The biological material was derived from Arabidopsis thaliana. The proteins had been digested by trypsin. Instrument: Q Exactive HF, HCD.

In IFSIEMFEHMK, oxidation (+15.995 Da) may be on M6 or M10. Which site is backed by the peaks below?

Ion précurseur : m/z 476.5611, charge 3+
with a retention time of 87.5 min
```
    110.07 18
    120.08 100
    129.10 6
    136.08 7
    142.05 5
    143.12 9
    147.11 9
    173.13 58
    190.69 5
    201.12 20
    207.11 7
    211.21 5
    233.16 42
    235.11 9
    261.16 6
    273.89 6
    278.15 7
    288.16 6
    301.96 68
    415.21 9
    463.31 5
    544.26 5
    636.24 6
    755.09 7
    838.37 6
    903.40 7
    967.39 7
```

M6 carries the modification: IFSIEM[Oxidation]FEHMK. On the basis of y2 at 278.15, y3 at 415.21 and y4 at 544.26, the site that fits is M6, not M10.

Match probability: 0.99
Interpreted peaks:
110.07	immonium H
120.08	immonium F
129.10	y1-H2O
147.11	y1
173.13	int(SI-CO)
201.12	int(SI)
207.11	int(FS-CO)
233.16	a2
235.11	int(FS)
261.16	b2
278.15	y2
415.21	y3
544.26	y4
838.37	y6
903.40	y7-CH4SO
967.39	y7